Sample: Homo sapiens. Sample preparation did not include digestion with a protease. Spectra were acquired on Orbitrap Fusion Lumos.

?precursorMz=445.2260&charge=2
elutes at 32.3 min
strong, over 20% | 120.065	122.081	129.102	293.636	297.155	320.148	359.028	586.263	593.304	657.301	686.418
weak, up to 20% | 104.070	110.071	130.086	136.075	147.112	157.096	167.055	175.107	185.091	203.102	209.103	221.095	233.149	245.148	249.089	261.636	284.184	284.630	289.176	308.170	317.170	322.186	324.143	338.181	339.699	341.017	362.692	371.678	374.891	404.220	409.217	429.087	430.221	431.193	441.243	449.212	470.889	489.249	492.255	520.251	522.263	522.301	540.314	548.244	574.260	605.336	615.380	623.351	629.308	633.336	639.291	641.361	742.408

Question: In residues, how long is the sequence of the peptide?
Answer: Peptide length = 8 residues.

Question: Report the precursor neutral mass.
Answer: Evaluating 2 × (m/z − 1.00728) gives 888.437 Da.

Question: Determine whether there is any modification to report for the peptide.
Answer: Yes; oxidation on M1.

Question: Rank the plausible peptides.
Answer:
#1 M[Oxidation]TTVHAIT (prob. 99%)

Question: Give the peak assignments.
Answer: y1 120.065; y2 233.149; y4 441.243; y5 540.314; y6 641.361; y7 742.408; b2 249.089; b5 586.263; b5++ 293.636; b6 657.301; y5-H2O 522.301; y6-H2O 623.351; b2-CH4SO 185.091; b4-H2O 431.193; b5-CH4SO 522.263; b5-H2O++ 284.630; b6-CH4SO 593.304; b6-H2O 639.291; b6-H2O++ 320.148; a2 221.095; a6 629.308; internal VHA 308.170; internal HAI 322.186; internal TVH 338.181; internal TVHA 409.217; imm H 110.071